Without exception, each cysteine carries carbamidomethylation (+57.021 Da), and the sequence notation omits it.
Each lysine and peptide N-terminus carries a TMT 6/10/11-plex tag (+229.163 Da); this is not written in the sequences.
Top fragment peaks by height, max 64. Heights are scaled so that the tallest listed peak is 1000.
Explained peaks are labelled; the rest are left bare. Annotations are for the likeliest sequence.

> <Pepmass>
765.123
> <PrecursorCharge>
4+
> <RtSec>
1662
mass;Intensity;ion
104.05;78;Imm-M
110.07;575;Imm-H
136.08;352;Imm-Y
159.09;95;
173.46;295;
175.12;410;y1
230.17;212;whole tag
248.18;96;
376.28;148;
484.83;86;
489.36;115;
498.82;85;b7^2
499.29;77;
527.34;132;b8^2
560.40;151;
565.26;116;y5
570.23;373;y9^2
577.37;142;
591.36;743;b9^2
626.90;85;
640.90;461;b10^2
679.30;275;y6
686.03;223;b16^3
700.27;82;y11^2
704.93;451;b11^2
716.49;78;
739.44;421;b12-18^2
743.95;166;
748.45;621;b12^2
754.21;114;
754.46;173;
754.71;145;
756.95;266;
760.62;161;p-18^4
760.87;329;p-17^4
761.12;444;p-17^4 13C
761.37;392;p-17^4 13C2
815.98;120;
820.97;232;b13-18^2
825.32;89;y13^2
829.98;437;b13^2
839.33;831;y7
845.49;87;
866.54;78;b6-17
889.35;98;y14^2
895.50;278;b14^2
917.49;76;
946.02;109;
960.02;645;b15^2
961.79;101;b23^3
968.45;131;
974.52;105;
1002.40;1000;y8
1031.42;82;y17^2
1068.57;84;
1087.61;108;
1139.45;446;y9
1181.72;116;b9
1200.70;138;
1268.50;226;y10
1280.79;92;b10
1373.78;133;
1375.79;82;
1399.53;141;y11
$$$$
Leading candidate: IRPISSIGQVQSYMEHYCNSSTDR, very high
Modified residues: only the fixed ones | Molecular formula: C126[13C]4H206N37[15N]O43S2 | Explained intensity: 78% | Cleavages seen: 14 of 23 | Protein: Sperm acrosome-associated protein 9 (SPACA9, Q96E40) | Precursor neutral mass: 3056.463 Da
Likely interfering peptide: TLLENTAITIGR [z=2] - y8 845.49, y9 974.52, y10 1087.61, y11 1200.70

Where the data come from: Species: Homo sapiens. The sample: material: sperm from semen; clinical group: normal. The proteins underwent trypsin digestion. For these measurements the instrument was Orbitrap Fusion and fragmentation was done by HCD.